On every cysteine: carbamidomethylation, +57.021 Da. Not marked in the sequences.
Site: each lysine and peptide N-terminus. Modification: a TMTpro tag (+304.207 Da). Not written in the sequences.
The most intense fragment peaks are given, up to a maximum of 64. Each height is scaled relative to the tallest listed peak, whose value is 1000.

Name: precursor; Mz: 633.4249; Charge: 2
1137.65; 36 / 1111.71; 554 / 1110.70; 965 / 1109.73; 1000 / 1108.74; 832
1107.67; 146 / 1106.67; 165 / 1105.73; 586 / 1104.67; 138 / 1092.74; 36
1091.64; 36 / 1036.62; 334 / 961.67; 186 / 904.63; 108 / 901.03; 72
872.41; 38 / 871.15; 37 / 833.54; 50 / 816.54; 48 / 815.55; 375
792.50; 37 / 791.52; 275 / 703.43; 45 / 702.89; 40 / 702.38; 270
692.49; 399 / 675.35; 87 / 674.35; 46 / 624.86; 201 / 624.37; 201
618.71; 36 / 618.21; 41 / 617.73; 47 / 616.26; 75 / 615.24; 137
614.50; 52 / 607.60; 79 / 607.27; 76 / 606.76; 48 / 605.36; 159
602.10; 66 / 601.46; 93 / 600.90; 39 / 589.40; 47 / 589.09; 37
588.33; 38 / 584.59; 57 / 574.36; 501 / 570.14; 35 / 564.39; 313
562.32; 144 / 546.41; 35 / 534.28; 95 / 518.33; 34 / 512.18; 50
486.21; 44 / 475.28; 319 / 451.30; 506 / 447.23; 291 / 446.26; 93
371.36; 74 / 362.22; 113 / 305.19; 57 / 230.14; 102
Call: GLVAGLK (99%)
Modified residues: only the fixed ones; Molecular formula: C46[13C]14H106N10[15N]4O14; Calculated mass: 1264.8364 Da; Intensity explained: 34%; Backbone bonds with an ion: 5 of 6; Observed mass: 1264.835 Da
Fragment assignments: {"362.22": "b1", "447.23": "a2", "451.30": "y1", "475.28": "b2", "564.39": "y2", "574.36": "b3", "624.37": "precursor-18^2", "675.35": "y4-17", "692.49": "y4", "702.38": "b5", "791.52": "y5", "792.50": "y5 isotope", "815.55": "b6", "816.54": "b6 isotope", "904.63": "y6"}

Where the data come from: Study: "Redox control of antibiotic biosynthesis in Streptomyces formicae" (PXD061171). Sample origin: Streptomyces formicae. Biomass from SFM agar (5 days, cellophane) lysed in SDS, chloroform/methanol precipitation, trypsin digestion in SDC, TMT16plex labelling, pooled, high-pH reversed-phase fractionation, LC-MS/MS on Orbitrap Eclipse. Sample conditions: material: whole-cell biomass; medium: SFM agar; time: 5 days growth. Enzymatic digestion was performed using trypsin. For these measurements the instrument was Orbitrap Eclipse and fragmentation was done by CID. Fragments were measured at unit resolution, so match them within 0.5 m/z.